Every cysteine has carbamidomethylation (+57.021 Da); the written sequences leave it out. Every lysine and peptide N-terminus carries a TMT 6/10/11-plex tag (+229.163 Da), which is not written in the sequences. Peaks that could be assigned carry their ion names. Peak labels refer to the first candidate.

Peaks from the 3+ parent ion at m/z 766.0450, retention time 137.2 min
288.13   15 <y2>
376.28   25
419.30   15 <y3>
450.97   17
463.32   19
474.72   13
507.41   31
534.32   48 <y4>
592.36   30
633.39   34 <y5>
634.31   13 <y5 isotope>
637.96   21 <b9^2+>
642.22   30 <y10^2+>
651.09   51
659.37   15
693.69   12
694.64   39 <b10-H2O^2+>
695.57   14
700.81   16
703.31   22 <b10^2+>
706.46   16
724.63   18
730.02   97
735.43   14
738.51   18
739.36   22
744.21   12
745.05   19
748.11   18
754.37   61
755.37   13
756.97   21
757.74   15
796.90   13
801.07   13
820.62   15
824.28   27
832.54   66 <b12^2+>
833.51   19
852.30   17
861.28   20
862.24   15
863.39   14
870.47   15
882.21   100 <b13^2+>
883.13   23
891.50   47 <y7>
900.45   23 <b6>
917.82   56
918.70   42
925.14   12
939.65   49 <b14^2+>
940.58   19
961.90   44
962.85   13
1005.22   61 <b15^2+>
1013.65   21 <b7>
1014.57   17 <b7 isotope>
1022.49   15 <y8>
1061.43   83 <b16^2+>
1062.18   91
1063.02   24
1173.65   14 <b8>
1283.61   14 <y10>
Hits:
* VSELNQLCTMEEVDMIR (very high, 99%)
Monoisotopic mass: 2295.1112 Da
Mass error: +0.9 ppm
Share of listed intensity explained: 41%
Backbone bonds with an ion: 10 of 16
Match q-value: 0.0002
Species: Homo sapiens

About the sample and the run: Sample organism: Homo sapiens. On-bead tryptic digestion of proximity-labeled proteins, TMT 11-plex labeling, high-pH reversed-phase fractionation into eight fractions; nanoLC C18 50 cm, Orbitrap Fusion with multinotch SPS-MS3 quantitation. Digestion protease: trypsin. Spectra were acquired by CID fragmentation; the instrument was Orbitrap Fusion. Fragment masses are of low resolution, good to about 0.5 m/z.